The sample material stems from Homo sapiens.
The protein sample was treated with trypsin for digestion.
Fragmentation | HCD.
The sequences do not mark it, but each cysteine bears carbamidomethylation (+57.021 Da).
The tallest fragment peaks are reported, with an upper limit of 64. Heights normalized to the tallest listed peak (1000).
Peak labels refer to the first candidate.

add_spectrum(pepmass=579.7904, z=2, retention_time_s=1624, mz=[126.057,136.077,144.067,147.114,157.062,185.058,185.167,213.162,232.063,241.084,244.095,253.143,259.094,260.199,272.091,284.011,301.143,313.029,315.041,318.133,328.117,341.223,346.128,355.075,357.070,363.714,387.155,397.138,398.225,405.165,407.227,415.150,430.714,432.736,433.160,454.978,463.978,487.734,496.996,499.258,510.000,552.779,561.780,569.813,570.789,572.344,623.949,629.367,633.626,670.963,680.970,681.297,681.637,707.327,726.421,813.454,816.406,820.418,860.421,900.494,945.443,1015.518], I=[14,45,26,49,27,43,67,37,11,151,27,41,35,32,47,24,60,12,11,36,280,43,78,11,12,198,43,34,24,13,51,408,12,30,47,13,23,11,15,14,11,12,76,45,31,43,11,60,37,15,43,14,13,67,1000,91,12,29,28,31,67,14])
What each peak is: 147.114 (y1+); 260.199 (y2+); 572.344 (y5+); 629.367 (y6+); 726.421 (y7+); 363.714 (y7++); 813.454 (y8+); 407.227 (y8++); 900.494 (y9+); 1015.518 (y10+); 144.067 (b1+); 259.094 (b2+); 346.128 (b3+); 433.160 (b4+); 398.225 (y8-H2O++); 499.258 (y10-H2O++); 241.084 (b2-H2O+); 328.117 (b3-H2O+); 415.150 (b4-H2O+); 318.133 (a3+); 405.165 (a4+); 570.789 (p-H2O++); 387.155 (int. DSSP)
First choice: [Acetyl]-TDSSPGPSQIK (0.99)
Modified residues: acetylation on the N-terminus | Precursor mass error: +8.5 ppm | Matched intensity: 71% | Backbone bonds with an ion: 8 of 10 | Source protein: Reversion-inducing cysteine-rich protein with Kazal motifs (RECK, O95980) | Protein positions: 171-181 | Neutral mass: 1157.566 Da